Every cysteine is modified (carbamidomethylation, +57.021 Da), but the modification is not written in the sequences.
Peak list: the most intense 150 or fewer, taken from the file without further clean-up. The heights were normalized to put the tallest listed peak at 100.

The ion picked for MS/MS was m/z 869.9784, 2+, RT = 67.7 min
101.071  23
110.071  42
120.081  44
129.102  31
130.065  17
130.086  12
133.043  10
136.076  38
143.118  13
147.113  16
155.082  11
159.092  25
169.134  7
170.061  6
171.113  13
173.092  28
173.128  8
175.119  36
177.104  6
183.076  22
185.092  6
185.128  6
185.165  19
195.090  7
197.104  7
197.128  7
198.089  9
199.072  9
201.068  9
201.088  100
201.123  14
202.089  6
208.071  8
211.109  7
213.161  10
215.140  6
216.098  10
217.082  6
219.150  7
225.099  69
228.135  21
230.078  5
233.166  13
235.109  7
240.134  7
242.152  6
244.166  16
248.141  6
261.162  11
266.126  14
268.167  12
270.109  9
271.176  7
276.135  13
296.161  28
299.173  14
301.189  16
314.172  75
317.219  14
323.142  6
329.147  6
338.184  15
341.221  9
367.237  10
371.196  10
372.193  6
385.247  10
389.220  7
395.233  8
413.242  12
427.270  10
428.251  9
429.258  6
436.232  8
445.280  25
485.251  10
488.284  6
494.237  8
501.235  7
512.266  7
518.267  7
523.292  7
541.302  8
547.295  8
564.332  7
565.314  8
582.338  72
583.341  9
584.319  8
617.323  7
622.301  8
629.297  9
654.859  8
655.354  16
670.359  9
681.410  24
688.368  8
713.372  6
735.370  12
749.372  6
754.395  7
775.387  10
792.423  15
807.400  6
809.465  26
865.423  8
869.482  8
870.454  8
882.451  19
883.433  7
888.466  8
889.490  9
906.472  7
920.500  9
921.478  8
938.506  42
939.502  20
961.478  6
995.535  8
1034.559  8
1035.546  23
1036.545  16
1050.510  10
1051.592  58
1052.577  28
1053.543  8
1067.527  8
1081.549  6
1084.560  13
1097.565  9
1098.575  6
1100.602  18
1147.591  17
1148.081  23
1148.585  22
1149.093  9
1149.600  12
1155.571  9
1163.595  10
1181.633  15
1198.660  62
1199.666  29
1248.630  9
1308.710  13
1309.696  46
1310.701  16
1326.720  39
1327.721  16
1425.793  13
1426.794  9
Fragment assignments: y1 +K (147.11), y3 +GI (317.22), y4 +Q (445.28), y5 +H (582.34), y6 +V (681.41), y7 +Q (809.47), y8 +E (938.51), y9 +L (1051.59), y10 +F (1198.66), y11 +Q (1326.72), y12 +V (1425.79), b2 +EA (201.09), b3 +L (314.17), b4 +V (413.24), b5 +Q (541.30), b6 +F (688.37), y1-H2O (129.10), y1-NH3 (130.09), y4-H2O (427.27), y4-NH3 (428.25), y5-NH3 (565.31), y8-H2O (920.50), y8-NH3 (921.48), y9-NH3 (1034.56), y10-NH3 (1181.63), y11-H2O (1308.71), y11-NH3 (1309.70), y11-H2O++ (654.86), y11-NH3++ (655.35), b2-H2O (183.08), b3-H2O (296.16), b4-H2O (395.23), b5-H2O (523.29), b6-H2O (670.36), a2 (173.09), a4 (385.25), int(GI-CO) (143.12), int(GI) (171.11), int(AL) (185.13), int(LV-CO) (185.17), int(LV) (213.16), int(VQ) (228.14), int(FL-CO) (233.17), int(QF-CO) (248.14), int(FL) (261.16), int(HQ) (266.13), int(QF) (276.14), int(QGI) (299.17), int(LVQ) (341.22), int(LEQ) (371.20), int(QFL) (389.22), int(HQGI) (436.23), int(EQVH) (494.24), immonium Q (101.07), immonium H (110.07), immonium F (120.08), b2 M+1 (202.09), y4-NH3 M+1 (429.26), y5 M+1 (583.34), y8 M+1 (939.50), y10 M+1 (1199.67), y11-NH3 M+1 (1310.70), y11 M+1 (1327.72), y12 M+1 (1426.79)
Sequence: EALVQFLEQVHQGIK, 0.99
Modifications: none
Elemental formula: C79H127N21O23
Monoisotopic mass: 1737.9414 Da
Precursor error: +0.5 ppm
Backbone bonds with an ion: 12 of 14
Source protein: Carboxypeptidase N catalytic chain (CPN1, A0A6J2DA13)
Protein positions: 329-343
Stretches of unproven order: E1-A2, G13-I14

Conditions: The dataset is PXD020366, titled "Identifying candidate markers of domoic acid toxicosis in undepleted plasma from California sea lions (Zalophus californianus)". The sample derives from Zalophus californianus. Experimental condition: material: plasma, undepleted. The peptides result from digestion with trypsin. Tandem mass spectra were obtained on Orbitrap Fusion Lumos.